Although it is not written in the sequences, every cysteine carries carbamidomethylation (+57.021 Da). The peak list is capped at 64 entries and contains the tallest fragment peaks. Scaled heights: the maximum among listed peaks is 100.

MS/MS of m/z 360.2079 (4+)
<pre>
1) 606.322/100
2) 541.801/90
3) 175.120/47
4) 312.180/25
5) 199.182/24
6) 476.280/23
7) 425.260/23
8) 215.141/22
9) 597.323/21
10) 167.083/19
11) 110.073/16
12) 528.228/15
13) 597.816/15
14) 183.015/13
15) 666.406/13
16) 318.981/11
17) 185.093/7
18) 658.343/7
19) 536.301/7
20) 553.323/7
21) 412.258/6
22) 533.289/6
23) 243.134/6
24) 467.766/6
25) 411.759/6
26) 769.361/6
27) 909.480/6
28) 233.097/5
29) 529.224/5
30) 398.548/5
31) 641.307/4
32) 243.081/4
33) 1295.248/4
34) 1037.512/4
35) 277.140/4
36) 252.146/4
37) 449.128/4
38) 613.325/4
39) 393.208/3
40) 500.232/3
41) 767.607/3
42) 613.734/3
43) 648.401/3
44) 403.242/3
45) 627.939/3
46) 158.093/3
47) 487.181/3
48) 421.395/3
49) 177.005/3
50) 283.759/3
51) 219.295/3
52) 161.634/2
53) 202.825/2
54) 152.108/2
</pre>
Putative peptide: IIEMERLQLHR [0.99]
PTMs: none
Chemical formula: C62H108N20O17S
Precursor error: +7.1 ppm
Marked peaks:
<pre>
1) 606.322/100 [y9(2+)]
2) 541.801/90 [y8(2+)]
3) 175.120/47 [y1]
4) 312.180/25 [y2]
5) 199.182/24 [a2]
6) 476.280/23 [y7(2+)]
7) 425.260/23 [y3]
8) 215.141/22 [int. IE-CO]
9) 597.323/21 [y9-H2O(2+)]
10) 167.083/19 [unknown]
11) 110.073/16 [Imm-H]
12) 528.228/15 [unknown]
13) 597.816/15 [unknown]
14) 183.015/13 [unknown]
15) 666.406/13 [y5]
16) 318.981/11 [unknown]
17) 185.093/7 [unknown]
18) 658.343/7 [unknown]
19) 536.301/7 [y4-NH3]
20) 553.323/7 [y4]
21) 412.258/6 [unknown]
22) 533.289/6 [y8-NH3(2+)]
23) 243.134/6 [int. IE]
24) 467.766/6 [y7-NH3(2+)]
25) 411.759/6 [y6(2+)]
26) 769.361/6 [unknown]
27) 909.480/6 [unknown]
28) 233.097/5 [unknown]
29) 529.224/5 [unknown]
30) 398.548/5 [unknown]
31) 641.307/4 [unknown]
32) 243.081/4 [unknown]
33) 1295.248/4 [unknown]
34) 1037.512/4 [unknown]
35) 277.140/4 [unknown]
36) 252.146/4 [unknown]
37) 449.128/4 [unknown]
38) 613.325/4 [unknown]
39) 393.208/3 [unknown]
40) 500.232/3 [unknown]
41) 767.607/3 [unknown]
42) 613.734/3 [unknown]
43) 648.401/3 [unknown]
44) 403.242/3 [y6-NH3(2+)]
45) 627.939/3 [unknown]
46) 158.093/3 [y1-NH3]
47) 487.181/3 [unknown]
48) 421.395/3 [unknown]
49) 177.005/3 [unknown]
50) 283.759/3 [unknown]
51) 219.295/3 [unknown]
52) 161.634/2 [unknown]
53) 202.825/2 [unknown]
54) 152.108/2 [unknown]
</pre>

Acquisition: Sample origin: Homo sapiens. The peptides come from proteins digested with trypsin. Fragmentation = HCD.